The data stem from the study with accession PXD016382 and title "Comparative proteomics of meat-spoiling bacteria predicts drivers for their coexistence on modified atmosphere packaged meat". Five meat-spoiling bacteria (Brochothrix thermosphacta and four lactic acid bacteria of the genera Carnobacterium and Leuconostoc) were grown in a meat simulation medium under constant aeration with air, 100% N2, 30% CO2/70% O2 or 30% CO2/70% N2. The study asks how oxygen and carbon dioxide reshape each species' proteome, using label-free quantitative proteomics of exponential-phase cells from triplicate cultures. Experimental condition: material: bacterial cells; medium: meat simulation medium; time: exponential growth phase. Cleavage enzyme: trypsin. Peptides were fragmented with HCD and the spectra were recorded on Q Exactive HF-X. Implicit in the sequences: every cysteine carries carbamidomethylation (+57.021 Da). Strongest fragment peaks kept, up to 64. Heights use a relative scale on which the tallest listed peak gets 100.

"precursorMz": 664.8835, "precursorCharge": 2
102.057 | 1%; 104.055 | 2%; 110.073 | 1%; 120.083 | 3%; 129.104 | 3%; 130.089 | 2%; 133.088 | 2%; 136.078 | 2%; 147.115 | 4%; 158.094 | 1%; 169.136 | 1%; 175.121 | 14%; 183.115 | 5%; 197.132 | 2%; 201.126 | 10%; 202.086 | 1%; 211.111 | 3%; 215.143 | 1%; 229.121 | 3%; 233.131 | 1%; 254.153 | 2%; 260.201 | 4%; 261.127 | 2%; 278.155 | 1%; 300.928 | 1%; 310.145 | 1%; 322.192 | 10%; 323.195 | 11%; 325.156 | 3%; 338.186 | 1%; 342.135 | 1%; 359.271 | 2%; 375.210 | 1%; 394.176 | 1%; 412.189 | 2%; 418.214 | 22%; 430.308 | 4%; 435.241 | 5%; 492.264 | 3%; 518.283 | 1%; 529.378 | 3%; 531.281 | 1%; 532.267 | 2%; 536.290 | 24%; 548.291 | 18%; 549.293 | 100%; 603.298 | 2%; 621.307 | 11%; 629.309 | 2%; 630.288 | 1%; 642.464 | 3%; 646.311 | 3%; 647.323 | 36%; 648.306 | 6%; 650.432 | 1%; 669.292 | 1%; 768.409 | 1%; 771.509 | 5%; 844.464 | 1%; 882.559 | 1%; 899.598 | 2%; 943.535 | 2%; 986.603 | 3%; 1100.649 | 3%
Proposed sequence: EVNSQEIVAVLK
Match confidence: probable
Chemical formula: C58H101N15O20; Error: +13.3 ppm; Matched intensity: 16%; Bonds covered: 9 of 11; Precursor neutral mass: 1327.752 Da
Annotated peaks:
102.057 | 1% <a(1)>; 104.055 | 2% <?>; 110.073 | 1% <?>; 120.083 | 3% <?>; 129.104 | 3% <y(1)-H2O>; 130.089 | 2% <y(1)-NH3>; 133.088 | 2% <?>; 136.078 | 2% <?>; 147.115 | 4% <y(1)>; 158.094 | 1% <?>; 169.136 | 1% <?>; 175.121 | 14% <?>; 183.115 | 5% <?>; 197.132 | 2% <?>; 201.126 | 10% <a(2)>; 202.086 | 1% <?>; 211.111 | 3% <b(2)-H2O>; 215.143 | 1% <?>; 229.121 | 3% <b(2)>; 233.131 | 1% <?>; 254.153 | 2% <?>; 260.201 | 4% <y(2)>; 261.127 | 2% <?>; 278.155 | 1% <?>; 300.928 | 1% <?>; 310.145 | 1% <?>; 322.192 | 10% <?>; 323.195 | 11% <?>; 325.156 | 3% <b(3)-H2O>; 338.186 | 1% <?>; 342.135 | 1% <?>; 359.271 | 2% <y(3)>; 375.210 | 1% <?>; 394.176 | 1% <?>; 412.189 | 2% <b(4)-H2O>; 418.214 | 22% <?>; 430.308 | 4% <y(4)>; 435.241 | 5% <?>; 492.264 | 3% <?>; 518.283 | 1% <?>; 529.378 | 3% <y(5)>; 531.281 | 1% <?>; 532.267 | 2% <?>; 536.290 | 24% <?>; 548.291 | 18% <?>; 549.293 | 100% <?>; 603.298 | 2% <?>; 621.307 | 11% <?>; 629.309 | 2% <?>; 630.288 | 1% <?>; 642.464 | 3% <y(6)>; 646.311 | 3% <?>; 647.323 | 36% <?>; 648.306 | 6% <?>; 650.432 | 1% <?>; 669.292 | 1% <b(6)-H2O>; 768.409 | 1% <?>; 771.509 | 5% <y(7)>; 844.464 | 1% <?>; 882.559 | 1% <?>; 899.598 | 2% <?>; 943.535 | 2% <?>; 986.603 | 3% <y(9)>; 1100.649 | 3% <y(10)>